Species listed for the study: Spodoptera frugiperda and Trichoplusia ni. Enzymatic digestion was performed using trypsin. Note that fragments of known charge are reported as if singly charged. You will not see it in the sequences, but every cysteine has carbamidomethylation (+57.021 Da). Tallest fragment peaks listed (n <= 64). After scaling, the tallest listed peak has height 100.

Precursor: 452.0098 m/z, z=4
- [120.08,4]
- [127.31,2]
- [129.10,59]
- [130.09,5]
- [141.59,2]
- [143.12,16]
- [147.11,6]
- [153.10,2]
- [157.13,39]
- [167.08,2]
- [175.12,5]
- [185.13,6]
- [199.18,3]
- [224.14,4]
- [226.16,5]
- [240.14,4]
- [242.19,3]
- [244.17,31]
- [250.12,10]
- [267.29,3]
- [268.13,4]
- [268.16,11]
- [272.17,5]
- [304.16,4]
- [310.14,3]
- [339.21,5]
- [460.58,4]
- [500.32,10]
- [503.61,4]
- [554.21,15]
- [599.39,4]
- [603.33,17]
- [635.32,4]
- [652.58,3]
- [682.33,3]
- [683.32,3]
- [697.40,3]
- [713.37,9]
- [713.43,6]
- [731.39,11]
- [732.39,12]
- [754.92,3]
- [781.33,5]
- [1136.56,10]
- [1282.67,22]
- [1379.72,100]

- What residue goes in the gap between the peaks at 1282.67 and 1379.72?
  Difference 97.05, in line with proline (P) (residue mass 97.05).

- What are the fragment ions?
  y1-H2O = 129.10; y1-NH3 = 130.09; y1 = 147.11; a2 = 157.13; b2 = 185.13; y2-H2O = 226.16; IK internal = 242.19; y2 = 244.17; PPD internal = 310.14; y12^3 = 460.58; y4 = 500.32; PPDED internal = 554.21; y5 = 599.39; y6 = 713.43; y11 = 1282.67; y12 = 1379.72

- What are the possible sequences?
  ALIKPPDEDLNVQKPK 99%

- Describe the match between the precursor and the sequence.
  The theoretical m/z is 452.0096, which gives an error of +0.4 ppm.

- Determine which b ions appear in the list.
  b2.

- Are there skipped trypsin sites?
  None present.